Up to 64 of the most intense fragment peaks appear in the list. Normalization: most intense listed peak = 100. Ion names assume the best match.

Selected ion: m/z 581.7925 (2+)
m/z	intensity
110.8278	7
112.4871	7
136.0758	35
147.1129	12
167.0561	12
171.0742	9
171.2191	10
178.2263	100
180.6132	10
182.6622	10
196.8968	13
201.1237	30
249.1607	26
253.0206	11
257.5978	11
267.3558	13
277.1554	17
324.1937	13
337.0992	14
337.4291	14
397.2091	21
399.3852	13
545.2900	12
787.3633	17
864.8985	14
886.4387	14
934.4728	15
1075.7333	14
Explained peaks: immonium Y (136.0758), y(1) (147.1129), a(2) (249.1607), b(2) (277.1554), y(7) (787.3633), y(8) (886.4387)
First choice: LYVTYFGGDK
Est. probability: 0.90
Other possibilities: none close
Bonds covered: 3 of 9; Measured neutral mass: 1161.570 Da; Residues whose order the peaks leave open: L1-Y2, T4-D9

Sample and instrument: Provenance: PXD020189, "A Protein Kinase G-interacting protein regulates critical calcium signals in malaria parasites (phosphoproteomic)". The sample was prepared from Plasmodium berghei ANKA. Sample details: strain: ANKA. Proteins were subjected to digestion with trypsin. Instrument | Orbitrap Fusion Lumos.